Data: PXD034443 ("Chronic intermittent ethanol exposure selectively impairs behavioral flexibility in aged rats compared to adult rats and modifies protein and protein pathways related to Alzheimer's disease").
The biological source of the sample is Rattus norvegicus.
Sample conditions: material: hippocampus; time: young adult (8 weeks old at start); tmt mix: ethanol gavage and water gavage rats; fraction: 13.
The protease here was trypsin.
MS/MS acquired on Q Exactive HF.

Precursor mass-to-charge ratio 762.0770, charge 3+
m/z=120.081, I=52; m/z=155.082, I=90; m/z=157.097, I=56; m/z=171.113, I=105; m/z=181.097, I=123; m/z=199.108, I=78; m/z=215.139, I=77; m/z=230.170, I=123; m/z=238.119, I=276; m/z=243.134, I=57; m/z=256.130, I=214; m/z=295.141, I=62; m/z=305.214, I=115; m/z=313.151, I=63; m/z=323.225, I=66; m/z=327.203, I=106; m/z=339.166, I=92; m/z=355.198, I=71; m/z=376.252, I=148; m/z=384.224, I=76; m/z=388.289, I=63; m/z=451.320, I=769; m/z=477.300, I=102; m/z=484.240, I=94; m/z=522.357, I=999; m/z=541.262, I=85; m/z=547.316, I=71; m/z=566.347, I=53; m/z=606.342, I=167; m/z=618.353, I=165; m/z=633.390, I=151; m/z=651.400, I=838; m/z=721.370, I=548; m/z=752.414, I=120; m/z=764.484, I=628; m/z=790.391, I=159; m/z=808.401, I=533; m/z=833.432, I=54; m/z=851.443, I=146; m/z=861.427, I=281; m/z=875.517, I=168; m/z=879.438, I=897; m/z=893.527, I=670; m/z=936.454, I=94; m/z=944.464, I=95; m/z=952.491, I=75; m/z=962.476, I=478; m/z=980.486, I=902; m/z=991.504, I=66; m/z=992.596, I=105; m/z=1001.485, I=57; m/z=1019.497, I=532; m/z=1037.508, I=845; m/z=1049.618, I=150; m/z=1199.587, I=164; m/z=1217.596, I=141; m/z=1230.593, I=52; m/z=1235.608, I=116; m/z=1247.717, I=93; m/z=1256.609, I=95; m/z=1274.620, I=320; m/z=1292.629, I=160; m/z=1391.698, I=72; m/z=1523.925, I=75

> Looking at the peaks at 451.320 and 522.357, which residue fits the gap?
gap=71.037; residue=alanine (A); residue mass=71.037

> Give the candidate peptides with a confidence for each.
(+304.21)-ATEN(+0.98)SATGPTGVELEAK(+304.21)
Probability: 99%

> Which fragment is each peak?
155.082 → int(GP)
157.097 → int(GV)
171.113 → int(PT-CO)
181.097 → int(PT-H2O)
199.108 → int(PT)
215.139 → int(EL-CO)
238.119 → int(TGP-H2O)
243.134 → int(EL)
256.130 → int(TGP)
305.214 → intact tag
313.151 → int(GPTG)
355.198 → int(PTGV)
376.252 → b1+
451.320 → y1+
477.300 → b2+
484.240 → int(PTGVE)
522.357 → y2+
606.342 → b3+
633.390 → y3-H2O+
651.400 → y3+
721.370 → b4+
764.484 → y4+
790.391 → b5-H2O+
808.401 → b5+
851.443 → a6+
861.427 → b6-H2O+
875.517 → y5-H2O+
879.438 → b6+
893.527 → y5+
952.491 → a7+
962.476 → b7-H2O+
980.486 → b7+
992.596 → y6+
1019.497 → b8-H2O+
1037.508 → b8+
1049.618 → y7+
1217.596 → b10-H2O+
1235.608 → b10+
1247.717 → y9+
1274.620 → b11-H2O+
1292.629 → b11+
1391.698 → b12+

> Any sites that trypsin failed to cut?
No.

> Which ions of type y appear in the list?
y1, y2, y3, y4, y5, y6, y7 and y9.

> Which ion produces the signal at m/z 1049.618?
The signal at m/z 1049.618 is annotated y7+: the last 7 residues (GVELEAK), charge 1+.